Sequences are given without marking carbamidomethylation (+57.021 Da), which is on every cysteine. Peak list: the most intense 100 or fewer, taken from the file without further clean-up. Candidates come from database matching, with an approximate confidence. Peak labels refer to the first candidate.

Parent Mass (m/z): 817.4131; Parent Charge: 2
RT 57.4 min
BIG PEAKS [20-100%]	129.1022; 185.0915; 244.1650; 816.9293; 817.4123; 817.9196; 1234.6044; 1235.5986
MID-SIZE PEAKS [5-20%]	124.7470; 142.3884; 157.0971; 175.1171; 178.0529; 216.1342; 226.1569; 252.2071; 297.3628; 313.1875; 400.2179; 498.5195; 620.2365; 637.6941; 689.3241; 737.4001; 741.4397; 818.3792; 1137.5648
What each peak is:
mz,ion
175.1171,y1+ +R
689.3241,y6+
1137.5648,y10+
1234.6044,y11+ +P
185.0915,b2+ +SP
400.2179,b4+ +SK
157.0971,a2+
817.4123,p++
216.1342,internal SK
313.1875,internal PSK
817.9196,p++ isotope
1235.5986,y11+ isotope
First choice: SPSKPTLAYPESNSR (very likely, 90%)
Formula: C70H112N20O25; Monoisotopic mass: 1632.8107 Da; Bonds covered: 5 of 14; Observed mass: 1632.812 Da; Order taken from the database: S1-P2, S3-K4, T6-Y9, P10-S14

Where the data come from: Species listed for the study: Homo sapiens and Mus musculus. Digest: trypsin. The data come from Q Exactive.